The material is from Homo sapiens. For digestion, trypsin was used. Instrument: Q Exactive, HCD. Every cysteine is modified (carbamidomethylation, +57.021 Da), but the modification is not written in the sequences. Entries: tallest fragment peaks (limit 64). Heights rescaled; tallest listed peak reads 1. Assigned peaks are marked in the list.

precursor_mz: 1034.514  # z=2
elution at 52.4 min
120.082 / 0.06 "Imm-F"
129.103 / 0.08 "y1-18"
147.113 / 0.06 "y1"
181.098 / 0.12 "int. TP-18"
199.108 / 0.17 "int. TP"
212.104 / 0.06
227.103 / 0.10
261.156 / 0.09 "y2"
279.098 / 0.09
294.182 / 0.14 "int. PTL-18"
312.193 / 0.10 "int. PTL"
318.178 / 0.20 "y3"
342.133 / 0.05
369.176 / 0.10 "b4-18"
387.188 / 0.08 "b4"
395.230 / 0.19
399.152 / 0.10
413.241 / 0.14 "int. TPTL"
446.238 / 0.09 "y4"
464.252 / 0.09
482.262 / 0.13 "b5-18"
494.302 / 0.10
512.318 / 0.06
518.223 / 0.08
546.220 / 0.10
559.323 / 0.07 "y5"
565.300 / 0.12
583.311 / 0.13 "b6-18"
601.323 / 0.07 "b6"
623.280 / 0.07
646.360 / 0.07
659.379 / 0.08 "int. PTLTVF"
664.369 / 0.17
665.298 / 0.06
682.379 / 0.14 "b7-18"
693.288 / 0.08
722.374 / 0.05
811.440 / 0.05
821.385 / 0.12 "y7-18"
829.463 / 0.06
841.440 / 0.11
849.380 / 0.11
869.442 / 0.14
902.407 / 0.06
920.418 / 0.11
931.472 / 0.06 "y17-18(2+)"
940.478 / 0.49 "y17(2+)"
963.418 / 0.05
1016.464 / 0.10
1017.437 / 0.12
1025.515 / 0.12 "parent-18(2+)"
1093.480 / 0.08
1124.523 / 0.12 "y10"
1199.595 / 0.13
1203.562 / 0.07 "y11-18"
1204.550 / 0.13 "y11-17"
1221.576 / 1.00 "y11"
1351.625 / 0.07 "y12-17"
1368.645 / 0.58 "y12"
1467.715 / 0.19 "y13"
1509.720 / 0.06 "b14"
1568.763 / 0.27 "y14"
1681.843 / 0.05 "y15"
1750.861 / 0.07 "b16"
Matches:
#1 STPTLTVFPPSTEELQGNK with a sodium ion in place of a proton (+21.982 Da) (unlocalised) (0.90)
Measured neutral mass: 2067.013 Da